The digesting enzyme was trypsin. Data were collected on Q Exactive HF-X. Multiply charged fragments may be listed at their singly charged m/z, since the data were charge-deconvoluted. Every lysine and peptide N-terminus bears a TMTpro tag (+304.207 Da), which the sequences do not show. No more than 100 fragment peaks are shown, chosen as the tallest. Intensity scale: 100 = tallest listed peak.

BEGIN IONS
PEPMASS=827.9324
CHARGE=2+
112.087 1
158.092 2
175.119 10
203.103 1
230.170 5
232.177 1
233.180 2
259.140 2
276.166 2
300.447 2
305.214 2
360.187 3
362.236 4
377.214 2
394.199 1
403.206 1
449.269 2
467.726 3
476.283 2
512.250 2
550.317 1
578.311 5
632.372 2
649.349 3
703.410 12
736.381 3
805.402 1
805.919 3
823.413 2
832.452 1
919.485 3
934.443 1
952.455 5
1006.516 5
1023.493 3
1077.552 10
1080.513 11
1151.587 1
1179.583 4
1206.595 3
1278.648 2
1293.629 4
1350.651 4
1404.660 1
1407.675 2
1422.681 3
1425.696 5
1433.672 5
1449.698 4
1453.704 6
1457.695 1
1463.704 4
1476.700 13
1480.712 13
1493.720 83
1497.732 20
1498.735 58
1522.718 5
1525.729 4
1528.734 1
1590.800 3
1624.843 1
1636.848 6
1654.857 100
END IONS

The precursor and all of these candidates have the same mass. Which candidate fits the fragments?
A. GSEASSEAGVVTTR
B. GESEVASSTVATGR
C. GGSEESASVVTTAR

GSEASSEAGVVTTR, choice A.

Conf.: 99%
Explained peaks:
m/z 112.087: imm R-NH3
m/z 158.092: y1-NH3
m/z 175.119: y1
m/z 259.140: y2-NH3
m/z 276.166: y2
m/z 305.214: cleaved tag
m/z 360.187: y3-NH3
m/z 362.236: b1
m/z 377.214: y3
m/z 449.269: b2
m/z 476.283: y4
m/z 550.317: a3
m/z 578.311: b3
m/z 632.372: y6
m/z 649.349: b4
m/z 703.410: y7
m/z 736.381: b5
m/z 805.402: b6-H2O
m/z 823.413: b6
m/z 832.452: y8
m/z 919.485: y9
m/z 934.443: b7-H2O
m/z 952.455: b7
m/z 1006.516: y10
m/z 1023.493: b8
m/z 1077.552: y11
m/z 1080.513: b9
m/z 1151.587: a10
m/z 1179.583: b10
m/z 1206.595: y12
m/z 1278.648: b11
m/z 1293.629: y13
m/z 1654.857: precursor